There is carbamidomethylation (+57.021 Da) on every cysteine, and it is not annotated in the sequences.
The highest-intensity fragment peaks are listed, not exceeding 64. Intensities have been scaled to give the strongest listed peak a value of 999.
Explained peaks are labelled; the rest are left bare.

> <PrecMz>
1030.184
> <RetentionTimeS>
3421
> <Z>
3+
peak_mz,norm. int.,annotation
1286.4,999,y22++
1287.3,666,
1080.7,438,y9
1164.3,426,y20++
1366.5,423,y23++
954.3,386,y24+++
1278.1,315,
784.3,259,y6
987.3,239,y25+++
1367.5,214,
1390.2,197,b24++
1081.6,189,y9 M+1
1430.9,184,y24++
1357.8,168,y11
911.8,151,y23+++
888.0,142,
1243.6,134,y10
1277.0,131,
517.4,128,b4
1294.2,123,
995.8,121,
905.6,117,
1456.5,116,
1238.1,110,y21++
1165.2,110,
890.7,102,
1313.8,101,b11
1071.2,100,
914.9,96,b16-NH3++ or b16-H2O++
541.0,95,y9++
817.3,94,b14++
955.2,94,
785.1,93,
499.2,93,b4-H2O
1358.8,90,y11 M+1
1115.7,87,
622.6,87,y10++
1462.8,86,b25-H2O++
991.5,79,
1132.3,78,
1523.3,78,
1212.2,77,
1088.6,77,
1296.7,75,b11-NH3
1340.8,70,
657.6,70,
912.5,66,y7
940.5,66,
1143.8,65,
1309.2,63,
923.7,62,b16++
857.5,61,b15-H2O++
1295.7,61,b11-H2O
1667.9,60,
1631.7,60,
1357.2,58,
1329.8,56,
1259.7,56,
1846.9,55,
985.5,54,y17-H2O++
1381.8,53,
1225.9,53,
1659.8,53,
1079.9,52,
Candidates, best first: {"EVKCPFPSRPDN[Deamidated]GFVNYPAKPTLYYK": "about even", "EVKCPFPSRPDNGFVNYPAKPTLYYK picked at isotope +1": "less likely", "EVKCPFPSRPDNGFVN[Deamidated]YPAKPTLYYK": "less likely"}

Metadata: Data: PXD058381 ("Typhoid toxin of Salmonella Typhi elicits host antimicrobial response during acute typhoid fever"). The sample was sourced from Homo sapiens. The sample: material: blood plasma, immunodepleted of 14 abundant proteins. Peptides were generated by digestion with trypsin. Which instrument and fragmentation? LTQ Orbitrap Elite and CID. Fragment tolerance: 0.5 m/z.